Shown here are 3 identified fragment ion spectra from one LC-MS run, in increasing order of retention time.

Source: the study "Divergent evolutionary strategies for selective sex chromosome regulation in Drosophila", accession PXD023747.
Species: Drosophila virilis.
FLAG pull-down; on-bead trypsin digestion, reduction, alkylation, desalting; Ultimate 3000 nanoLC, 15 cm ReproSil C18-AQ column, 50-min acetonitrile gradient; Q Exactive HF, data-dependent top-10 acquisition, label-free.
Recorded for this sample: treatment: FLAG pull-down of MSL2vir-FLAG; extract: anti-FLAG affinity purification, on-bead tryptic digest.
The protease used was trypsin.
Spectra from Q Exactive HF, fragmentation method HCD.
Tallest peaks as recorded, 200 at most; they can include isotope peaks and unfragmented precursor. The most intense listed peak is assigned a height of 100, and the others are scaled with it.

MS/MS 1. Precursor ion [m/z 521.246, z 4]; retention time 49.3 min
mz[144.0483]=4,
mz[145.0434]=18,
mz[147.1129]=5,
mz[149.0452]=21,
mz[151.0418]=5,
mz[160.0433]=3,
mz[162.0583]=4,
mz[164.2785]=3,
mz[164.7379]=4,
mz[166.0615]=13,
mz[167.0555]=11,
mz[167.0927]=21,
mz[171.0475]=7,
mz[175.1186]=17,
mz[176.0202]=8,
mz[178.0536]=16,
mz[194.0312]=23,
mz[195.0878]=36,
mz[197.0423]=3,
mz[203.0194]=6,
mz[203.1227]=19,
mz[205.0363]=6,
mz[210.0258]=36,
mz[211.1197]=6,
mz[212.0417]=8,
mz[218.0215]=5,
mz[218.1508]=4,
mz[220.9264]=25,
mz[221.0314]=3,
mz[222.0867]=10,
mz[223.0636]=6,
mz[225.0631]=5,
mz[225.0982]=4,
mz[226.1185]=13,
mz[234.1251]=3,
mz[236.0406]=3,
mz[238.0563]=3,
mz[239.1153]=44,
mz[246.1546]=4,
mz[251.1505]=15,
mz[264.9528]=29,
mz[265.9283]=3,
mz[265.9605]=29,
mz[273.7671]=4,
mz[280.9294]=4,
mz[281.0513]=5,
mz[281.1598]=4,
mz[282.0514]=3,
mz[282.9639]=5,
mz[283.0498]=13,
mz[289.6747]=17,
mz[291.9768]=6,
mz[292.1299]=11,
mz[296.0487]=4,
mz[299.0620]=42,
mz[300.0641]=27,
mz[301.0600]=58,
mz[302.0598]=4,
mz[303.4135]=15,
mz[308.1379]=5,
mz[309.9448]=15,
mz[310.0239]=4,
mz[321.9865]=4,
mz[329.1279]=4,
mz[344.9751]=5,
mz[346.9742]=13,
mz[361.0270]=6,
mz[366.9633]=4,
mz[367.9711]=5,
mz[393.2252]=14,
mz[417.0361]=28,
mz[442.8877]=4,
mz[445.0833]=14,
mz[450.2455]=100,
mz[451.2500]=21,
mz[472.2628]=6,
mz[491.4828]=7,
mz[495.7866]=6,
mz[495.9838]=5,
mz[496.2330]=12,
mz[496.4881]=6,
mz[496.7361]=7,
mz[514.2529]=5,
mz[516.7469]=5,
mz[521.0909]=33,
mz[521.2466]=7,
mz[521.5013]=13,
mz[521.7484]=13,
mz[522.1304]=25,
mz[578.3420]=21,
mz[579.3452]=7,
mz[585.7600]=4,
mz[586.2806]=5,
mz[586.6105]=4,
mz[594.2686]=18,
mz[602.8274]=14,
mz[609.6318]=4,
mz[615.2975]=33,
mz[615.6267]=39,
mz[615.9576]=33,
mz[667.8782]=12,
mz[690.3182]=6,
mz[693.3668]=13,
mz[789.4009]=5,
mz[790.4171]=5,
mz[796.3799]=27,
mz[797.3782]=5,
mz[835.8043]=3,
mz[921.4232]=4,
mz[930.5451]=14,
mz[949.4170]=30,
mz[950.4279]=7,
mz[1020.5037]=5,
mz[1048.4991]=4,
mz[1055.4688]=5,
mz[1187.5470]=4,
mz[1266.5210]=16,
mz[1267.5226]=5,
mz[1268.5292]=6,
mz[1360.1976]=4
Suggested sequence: THSGERPYVCGVCDKGFAR, near certain, 99%
Elemental formula: C88H136N28O27S2
Explained intensity: 33%
Protein: Uncharacterized protein, isoform A (Dvir\GJ15143, B4LQS8)
Position in protein: 460-478
Protein's organism: Drosophila virilis
Fragment matches:
- 175.1186: y1
- 211.1197: a2
- 239.1153: b2
- 246.1546: y2
- 281.1598: y5-NH3++
- 289.6747: y5++
- 308.1379: b3-H2O
- 393.2252: y3
- 450.2455: y4
- 451.2500: y4 M+1
- 495.9838: y18++++
- 514.2529: b9++
- 516.7469: p-H2O++++
- 521.2466: p++++
- 521.5013: p++++ M+1
- 521.7484: p++++ M+2
- 578.3420: y5
- 579.3452: y5 M+1
- 585.7600: b11-NH3++
- 586.2806: y16+++
- 586.6105: y16+++ M+1
- 594.2686: b11++
- 615.2975: y17+++
- 615.6267: y17+++ M+1
- 615.9576: y17+++ M+2
- 693.3668: y6
- 796.3799: y7
- 797.3782: y7 M+1
- 1055.4688: y10
- 1187.5470: b11

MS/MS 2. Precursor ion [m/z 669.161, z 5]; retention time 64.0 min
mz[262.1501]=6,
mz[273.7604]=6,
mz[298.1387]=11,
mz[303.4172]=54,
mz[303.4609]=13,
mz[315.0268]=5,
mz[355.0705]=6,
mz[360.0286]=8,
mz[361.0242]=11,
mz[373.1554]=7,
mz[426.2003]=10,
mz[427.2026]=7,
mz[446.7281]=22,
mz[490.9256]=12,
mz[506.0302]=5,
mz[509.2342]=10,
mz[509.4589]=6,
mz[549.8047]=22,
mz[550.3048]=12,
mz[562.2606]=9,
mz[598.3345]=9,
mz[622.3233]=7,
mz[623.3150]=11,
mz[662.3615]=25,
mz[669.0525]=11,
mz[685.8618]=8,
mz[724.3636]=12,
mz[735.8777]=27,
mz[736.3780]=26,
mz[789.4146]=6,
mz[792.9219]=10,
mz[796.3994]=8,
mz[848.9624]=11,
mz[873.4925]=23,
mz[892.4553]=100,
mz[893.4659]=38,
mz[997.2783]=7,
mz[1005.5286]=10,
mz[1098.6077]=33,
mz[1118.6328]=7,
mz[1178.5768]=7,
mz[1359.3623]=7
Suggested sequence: ILTHSHIAPQPQM(ox)LIPAEQTLLPAGYIESR via the M+1 peak, very likely, 90%
Elemental formula: C150H242N40O44S
Explained intensity: 65%
Fragment matches:
- 262.1501: y2
- 298.1387: int. PAE
- 373.1554: int. PQM(ox)
- 426.2003: int. PAEQ
- 446.7281: y8++
- 490.9256: b13+++
- 549.8047: b10++
- 550.3048: b10++ M+1
- 598.3345: b11++
- 662.3615: b12++
- 724.3636: y6
- 735.8777: b13++
- 736.3780: b13++ M+1
- 848.9624: b15++
- 873.4925: b8
- 892.4553: y8
- 893.4659: y8 M+1
- 1005.5286: y9
- 1098.6077: b10
- 1118.6328: y10

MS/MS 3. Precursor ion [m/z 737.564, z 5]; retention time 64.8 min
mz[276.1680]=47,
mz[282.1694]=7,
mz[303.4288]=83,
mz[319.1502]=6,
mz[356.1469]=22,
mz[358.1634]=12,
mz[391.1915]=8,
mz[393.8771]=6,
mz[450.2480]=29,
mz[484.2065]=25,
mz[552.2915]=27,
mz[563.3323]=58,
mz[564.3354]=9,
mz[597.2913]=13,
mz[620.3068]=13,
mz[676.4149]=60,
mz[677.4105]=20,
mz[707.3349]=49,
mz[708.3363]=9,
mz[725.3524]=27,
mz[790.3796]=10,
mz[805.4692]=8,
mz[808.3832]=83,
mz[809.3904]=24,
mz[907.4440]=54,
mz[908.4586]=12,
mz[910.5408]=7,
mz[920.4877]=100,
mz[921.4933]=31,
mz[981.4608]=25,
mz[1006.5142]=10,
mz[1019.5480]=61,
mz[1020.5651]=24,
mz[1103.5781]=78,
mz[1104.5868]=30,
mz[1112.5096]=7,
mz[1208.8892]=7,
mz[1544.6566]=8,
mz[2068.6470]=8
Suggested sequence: HAQLLLEDVPEEQLQQQM(ox)ESSEPVVTSQTDTR via the M+2 peak, very likely, 85%; alternatively none of these, long shot, 15%
Elemental formula: C153H249N43O60S
Explained intensity: 81%
Fragment matches:
- 276.1680: y2
- 282.1694: b5++
- 319.1502: b3-H2O
- 356.1469: int. PEE
- 358.1634: int. LED
- 391.1915: y3
- 450.2480: b4
- 484.2065: int. PEEQ
- 552.2915: y10++
- 563.3323: b5
- 564.3354: b5 M+1
- 597.2913: int. PEEQL
- 620.3068: y5
- 676.4149: b6
- 707.3349: y6
- 708.3363: y6 M+1
- 725.3524: int. PEEQLQ
- 790.3796: y7-H2O
- 805.4692: b7
- 808.3832: y7
- 809.3904: y7 M+1
- 907.4440: y8
- 920.4877: b8
- 921.4933: b8 M+1
- 1006.5142: y9
- 1019.5480: b9
- 1103.5781: y10
- 1104.5868: y10 M+1